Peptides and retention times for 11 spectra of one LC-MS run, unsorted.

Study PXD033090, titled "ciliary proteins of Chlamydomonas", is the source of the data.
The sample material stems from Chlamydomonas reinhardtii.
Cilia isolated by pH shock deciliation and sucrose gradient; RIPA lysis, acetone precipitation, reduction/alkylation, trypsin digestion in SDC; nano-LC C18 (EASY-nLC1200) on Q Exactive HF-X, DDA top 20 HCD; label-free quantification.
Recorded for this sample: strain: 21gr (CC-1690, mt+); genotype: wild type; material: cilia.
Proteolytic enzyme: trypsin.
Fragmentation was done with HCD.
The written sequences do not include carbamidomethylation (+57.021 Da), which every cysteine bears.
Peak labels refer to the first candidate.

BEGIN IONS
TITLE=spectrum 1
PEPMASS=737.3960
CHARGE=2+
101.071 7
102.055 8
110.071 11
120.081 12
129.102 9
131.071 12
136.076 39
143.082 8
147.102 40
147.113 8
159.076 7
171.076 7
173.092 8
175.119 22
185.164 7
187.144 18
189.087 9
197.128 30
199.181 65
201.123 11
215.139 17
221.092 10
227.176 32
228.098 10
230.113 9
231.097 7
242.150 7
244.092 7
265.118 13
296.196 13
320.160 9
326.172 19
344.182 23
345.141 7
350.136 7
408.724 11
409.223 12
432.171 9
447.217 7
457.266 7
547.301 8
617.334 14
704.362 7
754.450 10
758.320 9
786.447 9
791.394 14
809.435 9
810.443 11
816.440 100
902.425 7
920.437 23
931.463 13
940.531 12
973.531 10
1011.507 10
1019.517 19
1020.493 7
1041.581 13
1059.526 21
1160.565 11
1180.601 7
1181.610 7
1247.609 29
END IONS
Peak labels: 101.071 = imm(Q), 175.119 = y1, 199.181 = a2, 227.176 = b2, 230.113 = TGA internal, 244.092 = GAD internal, 296.196 = b3-H2O, 345.141 = TGAD internal, 408.724 = y7++, 547.301 = y4, 816.440 = y7, 931.463 = y8, 1059.526 = y10, 1160.565 = y11, 1247.609 = y12
Likeliest peptide: ILSTGADPTAMLQR
Confidence: 90%
Close rivals: none in contention
Eluted at 100.7 min

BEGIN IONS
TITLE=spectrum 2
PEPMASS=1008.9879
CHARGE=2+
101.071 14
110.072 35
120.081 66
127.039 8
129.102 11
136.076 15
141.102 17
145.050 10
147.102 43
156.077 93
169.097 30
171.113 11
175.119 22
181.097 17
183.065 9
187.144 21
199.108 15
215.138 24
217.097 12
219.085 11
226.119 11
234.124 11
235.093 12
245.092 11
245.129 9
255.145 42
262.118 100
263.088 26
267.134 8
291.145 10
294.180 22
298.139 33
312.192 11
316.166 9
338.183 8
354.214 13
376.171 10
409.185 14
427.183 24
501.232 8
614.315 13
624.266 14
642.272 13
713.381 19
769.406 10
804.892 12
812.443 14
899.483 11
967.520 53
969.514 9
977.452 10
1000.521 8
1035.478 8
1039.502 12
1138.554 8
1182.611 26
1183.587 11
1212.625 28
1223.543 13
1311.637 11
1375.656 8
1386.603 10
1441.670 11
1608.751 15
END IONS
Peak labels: 101.071 = imm(Q), 110.072 = imm(H), 120.081 = imm(F), 141.102 = PA-CO internal, 156.077 = y1, 169.097 = PA internal, 171.113 = TP-CO internal, 181.097 = TP-H2O internal, 199.108 = TP internal, 234.124 = a2, 245.092 = b2-NH3, 245.129 = FP internal, 255.145 = y2, 262.118 = b2, 298.139 = PAE internal, 316.166 = FPA internal, 354.214 = y3, 409.185 = b3, 427.183 = PAEE internal, 501.232 = PTSSQ internal, 614.315 = PTSSQL internal, 804.892 = y16++, 967.520 = y9, 1182.611 = y12
Likeliest peptide: FNFPAEEGGTPTSSQLVVH
Confidence: 99%
Close rivals: none in contention
Eluted at 110.3 min

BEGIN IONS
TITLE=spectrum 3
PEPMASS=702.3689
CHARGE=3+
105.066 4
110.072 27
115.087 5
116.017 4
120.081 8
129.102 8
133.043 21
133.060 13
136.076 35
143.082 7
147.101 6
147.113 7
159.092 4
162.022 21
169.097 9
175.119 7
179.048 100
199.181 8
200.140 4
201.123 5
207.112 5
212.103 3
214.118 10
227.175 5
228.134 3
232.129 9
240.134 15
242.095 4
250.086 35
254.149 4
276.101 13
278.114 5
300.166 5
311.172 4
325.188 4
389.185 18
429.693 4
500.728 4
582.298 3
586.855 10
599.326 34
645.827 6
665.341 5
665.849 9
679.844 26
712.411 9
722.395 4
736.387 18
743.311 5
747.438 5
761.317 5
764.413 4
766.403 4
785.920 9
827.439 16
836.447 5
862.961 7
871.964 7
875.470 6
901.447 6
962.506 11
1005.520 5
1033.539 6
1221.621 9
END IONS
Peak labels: 110.072 = imm(H), 115.087 = a2, 133.043 = imm(C(cam)), 143.082 = b2, 179.048 = y1, 201.123 = VT internal, 214.118 = b3, 250.086 = y2, 665.341 = b8, 679.844 = b15++, 736.387 = b16++, 764.413 = b9, 785.920 = b17++, 827.439 = b18-H2O++, 836.447 = b18++, 862.961 = b19-H2O++, 871.964 = b19++, 1221.621 = b14
Likeliest peptide: AAALGSGHVTVGEAHLVTALAC
Confidence: 99%
Close rivals: none in contention
Eluted at 108.5 min

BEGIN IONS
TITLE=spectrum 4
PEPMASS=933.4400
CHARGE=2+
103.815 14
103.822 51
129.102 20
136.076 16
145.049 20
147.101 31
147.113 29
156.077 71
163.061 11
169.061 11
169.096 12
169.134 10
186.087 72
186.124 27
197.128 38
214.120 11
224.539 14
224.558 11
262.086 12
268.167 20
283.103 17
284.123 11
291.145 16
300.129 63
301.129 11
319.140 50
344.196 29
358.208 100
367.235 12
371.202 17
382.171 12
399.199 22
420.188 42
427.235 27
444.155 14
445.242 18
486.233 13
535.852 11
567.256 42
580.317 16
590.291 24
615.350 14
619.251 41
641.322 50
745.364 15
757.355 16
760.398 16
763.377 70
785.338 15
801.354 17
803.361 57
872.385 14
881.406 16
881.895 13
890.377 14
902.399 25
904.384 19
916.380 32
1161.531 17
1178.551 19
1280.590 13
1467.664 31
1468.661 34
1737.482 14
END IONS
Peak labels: 129.102 = y1-H2O, 136.076 = imm(Y), 147.113 = y1, 169.061 = b2-NH3, 186.087 = b2, 283.103 = b3-NH3, 284.123 = PAD internal, 300.129 = b3, 358.208 = y3, 371.202 = a4, 382.171 = b4-NH3, 399.199 = b4, 444.155 = CPAD internal, 486.233 = b5, 641.322 = y6, 801.354 = y7, 902.399 = y8, 1161.531 = y10-NH3, 1178.551 = y10, 1467.664 = y13, 1468.661 = y13 13C
Likeliest peptide: GQNVSTTYITCPADPNK
Confidence: 99%
Close rivals: none in contention
Eluted at 57.5 min

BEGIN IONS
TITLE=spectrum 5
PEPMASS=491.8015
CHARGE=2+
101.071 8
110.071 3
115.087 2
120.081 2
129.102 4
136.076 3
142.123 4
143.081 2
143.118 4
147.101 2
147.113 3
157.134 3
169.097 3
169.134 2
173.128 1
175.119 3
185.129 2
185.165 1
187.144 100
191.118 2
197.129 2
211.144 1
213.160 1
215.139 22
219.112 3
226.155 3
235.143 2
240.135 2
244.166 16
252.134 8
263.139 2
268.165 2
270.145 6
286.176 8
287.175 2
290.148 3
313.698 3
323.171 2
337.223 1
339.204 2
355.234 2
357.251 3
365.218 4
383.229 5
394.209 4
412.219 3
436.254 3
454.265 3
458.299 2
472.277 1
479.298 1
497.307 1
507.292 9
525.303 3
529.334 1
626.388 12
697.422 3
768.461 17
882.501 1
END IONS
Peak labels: 115.087 = AA-CO internal, 129.102 = y1-H2O, 143.081 = AA internal, 147.113 = y1, 157.134 = IA-CO internal, 169.097 = AP internal, 185.129 = IA internal, 187.144 = a2, 197.129 = b2-H2O, 211.144 = LP internal, 215.139 = b2, 226.155 = y2-H2O, 240.135 = AAP internal, 244.166 = y2, 252.134 = PAT-H2O internal, 268.165 = b3-H2O, 270.145 = PAT internal, 286.176 = b3, 313.698 = y6++, 339.204 = b4-H2O, 357.251 = y3, 383.229 = PATL internal, 436.254 = b5-H2O, 454.265 = b5, 458.299 = y4, 497.307 = a6, 507.292 = b6-H2O, 525.303 = b6, 529.334 = y5, 626.388 = y6, 697.422 = y7, 768.461 = y8
Likeliest peptide: TIAAPATLPK
Confidence: 99%
Close rivals: none in contention
Eluted at 50.7 min

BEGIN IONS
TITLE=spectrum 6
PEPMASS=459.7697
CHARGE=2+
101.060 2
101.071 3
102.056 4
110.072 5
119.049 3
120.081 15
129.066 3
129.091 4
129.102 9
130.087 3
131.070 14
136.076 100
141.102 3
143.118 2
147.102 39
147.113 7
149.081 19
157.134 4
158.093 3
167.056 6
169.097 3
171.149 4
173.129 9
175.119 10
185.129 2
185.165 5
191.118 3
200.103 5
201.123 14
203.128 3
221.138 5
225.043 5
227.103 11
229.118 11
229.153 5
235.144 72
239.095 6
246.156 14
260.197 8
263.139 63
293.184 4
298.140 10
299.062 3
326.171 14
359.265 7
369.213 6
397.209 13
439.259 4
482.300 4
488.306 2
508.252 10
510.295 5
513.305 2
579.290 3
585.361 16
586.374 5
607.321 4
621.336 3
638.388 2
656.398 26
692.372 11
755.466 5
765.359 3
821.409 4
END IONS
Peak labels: 102.056 = imm(E), 129.102 = y1-H2O, 130.087 = y1-NH3, 136.076 = imm(Y), 141.102 = AP-CO internal, 147.113 = y1, 169.097 = AP internal, 201.123 = EV-CO internal, 227.103 = PE internal, 229.118 = EV internal, 235.144 = a2, 260.197 = y2, 263.139 = b2, 293.184 = y5++, 298.140 = APE internal, 326.171 = PEV internal, 359.265 = y3, 397.209 = VAPE internal, 488.306 = y4, 585.361 = y5, 638.388 = y6-H2O, 656.398 = y6, 755.466 = y7
Likeliest peptide: YVAPEVLK
Confidence: 99%
Close rivals: none in contention
Eluted at 47.0 min

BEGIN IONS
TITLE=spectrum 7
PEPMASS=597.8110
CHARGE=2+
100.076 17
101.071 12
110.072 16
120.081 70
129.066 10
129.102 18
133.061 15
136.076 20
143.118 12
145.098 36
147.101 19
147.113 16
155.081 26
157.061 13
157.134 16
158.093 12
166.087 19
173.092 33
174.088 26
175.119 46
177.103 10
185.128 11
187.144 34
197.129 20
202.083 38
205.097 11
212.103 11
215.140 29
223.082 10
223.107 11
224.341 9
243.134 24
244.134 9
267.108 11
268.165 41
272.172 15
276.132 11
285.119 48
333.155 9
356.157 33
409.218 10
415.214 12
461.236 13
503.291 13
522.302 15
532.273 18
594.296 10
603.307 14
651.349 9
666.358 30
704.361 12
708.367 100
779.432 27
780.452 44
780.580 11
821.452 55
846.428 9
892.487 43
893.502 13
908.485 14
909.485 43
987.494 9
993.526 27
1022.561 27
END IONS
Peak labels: 120.081 = imm(F), 158.093 = y1-NH3, 174.088 = a2, 175.119 = y1, 202.083 = b2, 285.119 = b3-H2O, 356.157 = b4-H2O, 409.218 = y3, 522.302 = y4, 532.273 = y10-NH3++, 651.349 = y5, 708.367 = y6, 821.452 = y7, 892.487 = y8, 993.526 = y9
Likeliest peptide: NSTAIGEIFSR
Confidence: 99%
Close rivals: none in contention
Eluted at 86.6 min

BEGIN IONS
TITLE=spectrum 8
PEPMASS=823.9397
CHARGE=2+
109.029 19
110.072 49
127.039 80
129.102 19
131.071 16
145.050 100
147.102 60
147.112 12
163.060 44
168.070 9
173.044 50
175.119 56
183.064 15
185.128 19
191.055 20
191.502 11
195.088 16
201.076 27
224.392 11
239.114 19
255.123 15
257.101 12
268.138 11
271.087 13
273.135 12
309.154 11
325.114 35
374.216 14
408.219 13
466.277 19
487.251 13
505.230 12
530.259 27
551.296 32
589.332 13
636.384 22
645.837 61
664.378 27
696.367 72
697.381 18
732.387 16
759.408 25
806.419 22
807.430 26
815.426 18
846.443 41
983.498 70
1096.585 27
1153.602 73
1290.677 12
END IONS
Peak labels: 110.072 = imm(H), 175.119 = y1, 185.128 = b2, 195.088 = HG internal, 239.114 = TH internal, 374.216 = y3, 551.296 = b6, 636.384 = a7, 645.837 = y12++, 664.378 = b7, 696.367 = y13++, 759.408 = y7, 815.426 = precursor-NH3++, 846.443 = y8, 983.498 = y9, 1096.585 = y10, 1153.602 = y11, 1290.677 = y12
Likeliest peptide: LAATHGIHSSQAVQAR
Confidence: 99%
Close rivals: none in contention
Eluted at 8.2 min

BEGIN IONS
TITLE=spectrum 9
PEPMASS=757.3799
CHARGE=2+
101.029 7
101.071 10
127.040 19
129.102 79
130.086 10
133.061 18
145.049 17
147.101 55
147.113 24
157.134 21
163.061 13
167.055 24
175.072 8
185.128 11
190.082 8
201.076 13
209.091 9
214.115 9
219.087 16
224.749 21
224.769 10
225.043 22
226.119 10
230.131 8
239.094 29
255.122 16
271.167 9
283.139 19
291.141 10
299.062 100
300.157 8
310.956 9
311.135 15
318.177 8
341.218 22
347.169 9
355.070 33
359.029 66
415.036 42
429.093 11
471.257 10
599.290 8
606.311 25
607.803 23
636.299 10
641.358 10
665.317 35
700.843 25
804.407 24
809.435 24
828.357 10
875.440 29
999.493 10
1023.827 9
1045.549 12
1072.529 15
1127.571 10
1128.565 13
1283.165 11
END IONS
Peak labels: 101.071 = imm(Q), 129.102 = y1-H2O, 130.086 = y1-NH3, 147.113 = y1, 157.134 = a2, 185.128 = b2, 300.157 = b3, 318.177 = y3, 599.290 = y11-NH3++, 607.803 = y11++, 665.317 = y12++, 700.843 = y13++, 1127.571 = y10, 1128.565 = y10 13C
Likeliest peptide: LAN[Deamidated]SGAWRPNQGNK
Confidence: 99%
Close rivals: none in contention
Eluted at 16.4 min

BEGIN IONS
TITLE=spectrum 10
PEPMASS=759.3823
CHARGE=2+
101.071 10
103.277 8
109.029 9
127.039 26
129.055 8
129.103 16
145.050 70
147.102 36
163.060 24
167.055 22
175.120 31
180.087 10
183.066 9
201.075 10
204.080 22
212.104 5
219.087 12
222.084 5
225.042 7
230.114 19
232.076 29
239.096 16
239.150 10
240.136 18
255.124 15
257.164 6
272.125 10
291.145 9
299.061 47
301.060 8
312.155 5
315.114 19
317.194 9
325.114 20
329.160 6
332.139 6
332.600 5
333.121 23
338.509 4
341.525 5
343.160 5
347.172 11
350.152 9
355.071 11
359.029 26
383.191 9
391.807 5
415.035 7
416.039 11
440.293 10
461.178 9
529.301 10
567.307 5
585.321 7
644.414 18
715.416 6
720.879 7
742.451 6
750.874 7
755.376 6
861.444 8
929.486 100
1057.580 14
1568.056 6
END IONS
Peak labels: 101.071 = imm(Q), 175.120 = y1, 204.080 = a2, 232.076 = b2, 272.125 = EAA internal, 315.114 = b3-H2O, 317.194 = y3, 333.121 = b3, 461.178 = b4, 529.301 = y9++, 750.874 = precursor-NH3++, 929.486 = y8, 1057.580 = y9
Likeliest peptide: CATQKPLCLEAAR
Confidence: 99%
Close rivals: none in contention
Eluted at 24.2 min

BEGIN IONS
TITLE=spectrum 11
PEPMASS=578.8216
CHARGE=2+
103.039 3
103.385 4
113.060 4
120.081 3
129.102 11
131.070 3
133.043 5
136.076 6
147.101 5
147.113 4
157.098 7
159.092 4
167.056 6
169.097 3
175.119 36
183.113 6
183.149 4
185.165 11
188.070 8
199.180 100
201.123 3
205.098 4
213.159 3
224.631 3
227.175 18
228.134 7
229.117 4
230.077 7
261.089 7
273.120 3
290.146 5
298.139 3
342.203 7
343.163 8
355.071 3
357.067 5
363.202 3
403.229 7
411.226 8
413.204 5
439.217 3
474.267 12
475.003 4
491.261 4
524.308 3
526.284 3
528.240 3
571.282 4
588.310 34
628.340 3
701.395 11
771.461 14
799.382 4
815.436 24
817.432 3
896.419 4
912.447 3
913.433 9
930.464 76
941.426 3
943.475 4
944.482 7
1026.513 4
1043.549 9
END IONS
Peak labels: 175.119 = y1, 199.180 = a2, 201.123 = ID-CO internal, 227.175 = b2, 228.134 = NL internal, 229.117 = ID internal, 230.077 = DN internal, 273.120 = y2-NH3, 290.146 = y2, 342.203 = b3, 343.163 = IDN internal, 403.229 = y3, 439.217 = b4-NH3, 474.267 = y4, 571.282 = y5-NH3, 588.310 = y5, 701.395 = y6, 815.436 = y7, 912.447 = y8-H2O, 913.433 = y8-NH3, 930.464 = y8, 1026.513 = y9-NH3, 1043.549 = y9
Likeliest peptide: LIDNLNALDR
Confidence: 99%
Close rivals: none in contention
Eluted at 81.5 min